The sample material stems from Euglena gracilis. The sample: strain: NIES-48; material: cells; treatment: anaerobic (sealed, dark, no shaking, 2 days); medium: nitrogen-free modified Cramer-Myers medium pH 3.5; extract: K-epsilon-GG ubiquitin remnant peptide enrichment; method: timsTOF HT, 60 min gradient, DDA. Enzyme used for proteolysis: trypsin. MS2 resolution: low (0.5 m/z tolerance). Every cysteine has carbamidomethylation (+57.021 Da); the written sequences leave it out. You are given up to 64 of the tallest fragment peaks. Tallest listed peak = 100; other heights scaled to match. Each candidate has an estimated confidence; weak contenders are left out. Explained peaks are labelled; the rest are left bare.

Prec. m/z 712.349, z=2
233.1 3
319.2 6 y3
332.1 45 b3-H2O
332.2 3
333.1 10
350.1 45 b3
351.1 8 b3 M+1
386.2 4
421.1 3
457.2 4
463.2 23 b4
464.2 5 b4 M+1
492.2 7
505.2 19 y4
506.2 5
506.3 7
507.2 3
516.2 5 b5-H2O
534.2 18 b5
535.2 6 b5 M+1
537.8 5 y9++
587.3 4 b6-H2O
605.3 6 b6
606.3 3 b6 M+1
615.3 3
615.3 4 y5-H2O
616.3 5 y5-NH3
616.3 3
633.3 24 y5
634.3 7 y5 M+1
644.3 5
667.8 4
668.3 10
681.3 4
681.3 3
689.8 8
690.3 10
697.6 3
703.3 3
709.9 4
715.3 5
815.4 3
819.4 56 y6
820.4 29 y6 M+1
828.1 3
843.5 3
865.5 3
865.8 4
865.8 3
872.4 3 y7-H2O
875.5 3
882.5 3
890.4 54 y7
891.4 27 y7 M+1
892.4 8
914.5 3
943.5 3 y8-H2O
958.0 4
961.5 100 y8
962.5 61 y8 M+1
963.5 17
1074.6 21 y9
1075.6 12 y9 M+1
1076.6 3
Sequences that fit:
1. DSFIAAWQWATK: very strong, 99%
Modified residues: none
Molecular formula: C68H94N16O18
Monoisotopic mass: 1422.6932 Da
Matched intensity: 78%
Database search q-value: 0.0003
Measured neutral mass: 1422.683 Da